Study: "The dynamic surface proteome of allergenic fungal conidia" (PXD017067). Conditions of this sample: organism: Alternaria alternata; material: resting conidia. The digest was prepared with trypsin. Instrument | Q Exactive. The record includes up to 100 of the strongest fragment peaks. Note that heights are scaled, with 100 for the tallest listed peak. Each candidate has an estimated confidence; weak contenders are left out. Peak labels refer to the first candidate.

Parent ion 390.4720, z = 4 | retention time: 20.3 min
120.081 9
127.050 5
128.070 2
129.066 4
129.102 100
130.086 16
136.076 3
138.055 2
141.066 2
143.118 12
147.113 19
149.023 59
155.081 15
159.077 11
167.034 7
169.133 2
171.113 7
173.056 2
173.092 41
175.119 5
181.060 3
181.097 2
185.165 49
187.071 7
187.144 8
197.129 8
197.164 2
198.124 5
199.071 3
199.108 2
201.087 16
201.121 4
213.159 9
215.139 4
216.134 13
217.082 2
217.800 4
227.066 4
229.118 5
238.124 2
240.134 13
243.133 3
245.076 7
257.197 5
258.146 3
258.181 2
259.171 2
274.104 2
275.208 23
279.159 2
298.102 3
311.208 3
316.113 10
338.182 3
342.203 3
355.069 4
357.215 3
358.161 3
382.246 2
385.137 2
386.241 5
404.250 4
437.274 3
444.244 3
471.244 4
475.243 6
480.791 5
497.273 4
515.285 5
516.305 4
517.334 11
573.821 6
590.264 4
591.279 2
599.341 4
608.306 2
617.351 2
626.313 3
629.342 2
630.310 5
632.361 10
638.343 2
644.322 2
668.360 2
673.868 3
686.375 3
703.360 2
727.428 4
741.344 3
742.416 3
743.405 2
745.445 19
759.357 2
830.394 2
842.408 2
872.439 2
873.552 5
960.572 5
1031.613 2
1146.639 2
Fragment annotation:
y(1)-H2O: 129.102
y(1)-NH3: 130.086
y(1): 147.113
a(2): 185.165
b(2): 213.159
y(2)-H2O: 257.197
y(2)-NH3: 258.181
y(4) 2+: 259.171
internal DAS: 274.104
y(2): 275.208
internal AED-H2O: 298.102
internal AED: 316.113
internal LDL: 342.203
internal KLD: 357.215
internal DLE: 358.161
y(3)-H2O: 386.241
y(3): 404.250
y(7) 2+: 437.274
internal SKLD: 444.244
internal LDLE: 471.244
y(8) 2+: 480.791
y(9) 2+: 516.305
y(4): 517.334
y(10) 2+: 573.821
y(11)-H2O 2+: 629.342
y(5): 632.361
y(11) 2+: 638.343
y(12) 2+: 673.868
y(6)-H2O: 727.428
y(6): 745.445
y(8): 960.572
y(9): 1031.613
y(10): 1146.639
Best match: LVAEDASKLDLEKK
Estimated confidence: very high, 99%
Modifications: none
Chemical formula: C68H119N17O24
Theoretical neutral mass: 1557.8614 Da
Precursor error: -1.6 ppm
Share of listed intensity explained: 47%
Neutral mass: 1557.859 Da
Order not shown by the fragments: L1-V2